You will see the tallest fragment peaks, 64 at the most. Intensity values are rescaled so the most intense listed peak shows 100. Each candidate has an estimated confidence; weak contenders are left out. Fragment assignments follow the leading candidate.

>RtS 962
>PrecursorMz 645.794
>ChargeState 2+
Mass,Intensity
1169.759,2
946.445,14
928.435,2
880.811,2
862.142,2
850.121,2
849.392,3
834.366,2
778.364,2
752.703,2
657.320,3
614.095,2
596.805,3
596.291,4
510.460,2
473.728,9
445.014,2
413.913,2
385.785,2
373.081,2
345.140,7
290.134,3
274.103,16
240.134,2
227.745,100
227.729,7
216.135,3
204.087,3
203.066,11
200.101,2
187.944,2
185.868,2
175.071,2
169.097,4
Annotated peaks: 274.103 -> b3; 946.445 -> y10; 203.066 -> b2; 473.728 -> y10 2+; 345.140 -> b4; 849.392 -> y9; 290.134 -> y3; 240.134 -> AAP internal; 175.071 -> a2; 928.435 -> y10-H2O; 778.364 -> y8
Proposed peptide: SDAAPAASDSKPSS [90%]
Modified residues: none; Formula: C51H83N15O24; Backbone bonds with an ion: 6 of 13

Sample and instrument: The digestion used trypsin. Note that fragmentation was by HCD.